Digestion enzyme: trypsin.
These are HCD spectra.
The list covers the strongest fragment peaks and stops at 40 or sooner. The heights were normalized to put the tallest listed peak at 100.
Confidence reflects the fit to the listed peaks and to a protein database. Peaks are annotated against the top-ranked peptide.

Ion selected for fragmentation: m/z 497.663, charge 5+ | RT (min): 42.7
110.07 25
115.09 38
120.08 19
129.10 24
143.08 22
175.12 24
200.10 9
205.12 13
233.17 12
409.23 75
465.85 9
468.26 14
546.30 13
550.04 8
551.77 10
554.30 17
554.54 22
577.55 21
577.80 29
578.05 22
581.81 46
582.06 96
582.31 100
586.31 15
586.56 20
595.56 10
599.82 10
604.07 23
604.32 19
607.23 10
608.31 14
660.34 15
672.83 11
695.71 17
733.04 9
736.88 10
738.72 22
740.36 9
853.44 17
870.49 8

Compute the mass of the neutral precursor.
It comes to 2483.279 Da, via (m/z − 1.00728) × 5.

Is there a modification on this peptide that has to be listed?
No, there is none to report.

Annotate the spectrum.
175.12 (y1 +R), 409.23 (y3 +PH), 205.12 (y3(2+)), 546.30 (y4 +H), 660.34 (y5 +N), 551.77 (y9(2+)), 608.31 (y10(2+) +L), 672.83 (y11(2+) +E), 736.88 (y12(2+) +K), 695.71 (y17(3+)), 738.72 (y18(3+) +E), 143.08 (b2 +AA), 115.09 (a2), 110.07 (Imm-H)

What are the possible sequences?
1. AAQETERLLKELEQNANHPHR - very strong

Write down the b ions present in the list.
b2.

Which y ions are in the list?
y1, y3, y4, y5, y9, y10, y11, y12, y17 and y18.

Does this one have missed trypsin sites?
The sequence shows 2: after R7 and K10.

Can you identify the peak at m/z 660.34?
m/z 660.34 represents y5, namely the last 5 residues (NHPHR), charge 1+.